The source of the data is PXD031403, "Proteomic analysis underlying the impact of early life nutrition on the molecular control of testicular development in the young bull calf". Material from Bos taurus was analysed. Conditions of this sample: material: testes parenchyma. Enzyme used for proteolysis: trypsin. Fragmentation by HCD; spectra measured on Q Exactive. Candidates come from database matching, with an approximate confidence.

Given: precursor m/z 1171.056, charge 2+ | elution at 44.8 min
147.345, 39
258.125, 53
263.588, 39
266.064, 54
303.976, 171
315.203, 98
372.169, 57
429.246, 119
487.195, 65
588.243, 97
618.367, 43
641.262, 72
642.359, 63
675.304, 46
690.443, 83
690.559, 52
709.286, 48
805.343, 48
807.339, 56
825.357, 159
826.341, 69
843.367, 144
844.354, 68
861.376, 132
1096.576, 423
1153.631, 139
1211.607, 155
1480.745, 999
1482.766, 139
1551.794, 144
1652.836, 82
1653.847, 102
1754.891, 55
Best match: AWNDTTTAPTADPQTQNVNPAK
P(correct): 99%
Competing matches: none close
Share of listed intensity explained: 68%
Bonds covered: 12 of 21
Source protein: MAGE family member D1 (MAGED1, A0ABI0NRF0)
Residues: 208-229
Ion assignments: 315.203 -> y3+, 429.246 -> y4+, 642.359 -> y6+, 1096.576 -> y10+, 1211.607 -> y11+, 1480.745 -> y14+, 1551.794 -> y15+, 1652.836 -> y16+, 258.125 -> b2+, 372.169 -> b3+, 487.195 -> b4+, 588.243 -> b5+, 861.376 -> b8+, 843.367 -> b8-H2O+, 844.354 -> b8-NH3+, 1653.847 -> y16+ isotope